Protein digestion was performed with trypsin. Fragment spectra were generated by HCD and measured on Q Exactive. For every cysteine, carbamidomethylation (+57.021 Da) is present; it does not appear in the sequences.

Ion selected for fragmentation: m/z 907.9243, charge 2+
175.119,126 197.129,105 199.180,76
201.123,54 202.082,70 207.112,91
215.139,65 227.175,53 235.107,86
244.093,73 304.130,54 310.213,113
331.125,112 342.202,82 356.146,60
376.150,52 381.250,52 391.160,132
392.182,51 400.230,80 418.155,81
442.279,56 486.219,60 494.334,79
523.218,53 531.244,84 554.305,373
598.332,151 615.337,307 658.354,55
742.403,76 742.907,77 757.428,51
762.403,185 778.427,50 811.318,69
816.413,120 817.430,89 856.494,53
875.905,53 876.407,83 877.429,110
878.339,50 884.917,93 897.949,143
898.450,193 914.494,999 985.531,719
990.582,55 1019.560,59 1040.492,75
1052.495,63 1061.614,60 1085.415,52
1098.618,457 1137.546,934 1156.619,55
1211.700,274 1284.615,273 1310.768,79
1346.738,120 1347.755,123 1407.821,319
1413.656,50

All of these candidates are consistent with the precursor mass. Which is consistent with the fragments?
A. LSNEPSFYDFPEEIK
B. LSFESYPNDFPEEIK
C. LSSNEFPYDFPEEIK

Option C. Matched ions (b and y): 5 for A, 4 for B and 9 for C.

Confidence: near certain
Ions assigned: 201.123 -> b2, 331.125 -> internal SNE, 356.146 -> internal PEE, 376.150 -> internal PYD, 391.160 -> internal NEF, 418.155 -> internal SSNE, 523.218 -> internal FPYD, 531.244 -> b5, 615.337 -> y5, 762.403 -> y6, 877.429 -> y7, 1040.492 -> y8, 1137.546 -> y9, 1284.615 -> y10, 1413.656 -> y11
Probable second peptide in the scan: AYSSPVLLAPGEEITLR/2 at m/z 908.50, with 175.119 -> y1, 235.107 -> b2, 914.494 -> y8, 985.531 -> y9, 1098.618 -> y10, 1211.700 -> y11, 1310.768 -> y12, 1407.821 -> y13